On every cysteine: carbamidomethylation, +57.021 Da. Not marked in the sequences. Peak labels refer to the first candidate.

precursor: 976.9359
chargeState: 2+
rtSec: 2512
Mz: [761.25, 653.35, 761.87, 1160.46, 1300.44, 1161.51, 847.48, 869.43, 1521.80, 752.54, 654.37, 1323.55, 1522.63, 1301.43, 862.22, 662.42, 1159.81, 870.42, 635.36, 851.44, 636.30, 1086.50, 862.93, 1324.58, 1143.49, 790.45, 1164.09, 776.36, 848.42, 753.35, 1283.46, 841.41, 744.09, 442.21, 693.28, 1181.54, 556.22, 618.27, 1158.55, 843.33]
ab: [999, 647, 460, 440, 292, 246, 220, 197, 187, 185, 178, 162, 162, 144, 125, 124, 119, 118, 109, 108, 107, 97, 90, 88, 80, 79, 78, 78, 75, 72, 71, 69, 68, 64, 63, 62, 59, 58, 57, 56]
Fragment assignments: y(3)+ +TWK[Label:13C(6)15N(2)] (442.21) | y(4)+ +N (556.22) | y(5)+ +P (653.35) | y(6)+ +H (790.45) | y(7)+ +G (847.48) | y(10)+ +GQQ (1160.46) | y(11)+ +Y (1323.55) | y(11)++ (662.42) | y(13)+ +PT (1521.80) | y(13)++ (761.25) | y(15)++ +SD (862.22) | b(12)+ (1300.44) | y(5)-H2O+ (635.36) | y(9)-NH3+ (1086.50) | y(10)-NH3+ (1143.49) | y(13)-H2O++ (752.54) | b(7)-NH3+ (776.36) | b(12)-NH3+ (1283.46) | y(5)+ isotope (654.37) | y(7)+ isotope (848.42) | y(10)+ isotope (1161.51) | b(12)+ isotope (1301.43) | y(11)+ isotope (1324.58) | y(13)+ isotope (1522.63)
Peptide: NDSDPTYGQQGHPNTWK[Label:13C(6)15N(2)]
ID confidence: 99%
Competing matches: none
Molecular formula: C77[13C]6H117N23[15N]2O30 | Monoisotopic mass: 1951.8540 Da | Precursor mass error: +1.7 ppm | Explained intensity: 73% | Bond coverage: 9 of 16 | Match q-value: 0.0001 | Protein match: Lipoma-preferred partner (LPP, Q93052) | Protein's organism: Homo sapiens | Precursor neutral mass: 1951.857 Da | Order not shown by the fragments: N1-D2, S3-D4, P5-T6, G8-Q10, T15-K17

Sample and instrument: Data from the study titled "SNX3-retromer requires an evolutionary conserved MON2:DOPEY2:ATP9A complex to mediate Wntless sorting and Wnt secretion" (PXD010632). The origin of the sample is Homo sapiens. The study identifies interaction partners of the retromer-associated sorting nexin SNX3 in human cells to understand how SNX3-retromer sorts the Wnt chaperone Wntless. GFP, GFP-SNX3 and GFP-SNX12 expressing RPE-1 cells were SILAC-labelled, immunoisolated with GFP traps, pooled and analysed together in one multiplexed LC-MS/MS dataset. SILAC-labelled (light/medium/heavy) RPE-1 cells lysed in NP40 buffer; GFP nanotrap immunoisolation; pooled beads eluted in LDS buffer; SDS-PAGE separation; LC-MS/MS on LTQ Orbitrap Velos. The sample: strain: RPE-1; material: cell lysate; extract: GFP nanotrap immunoprecipitation; silac channels: GFP (light), GFP-SNX3 (medium), GFP-SNX12 (heavy). Digested with trypsin. For these measurements the instrument was LTQ Orbitrap Velos and fragmentation was done by CID. Fragment tolerance: 0.5 m/z.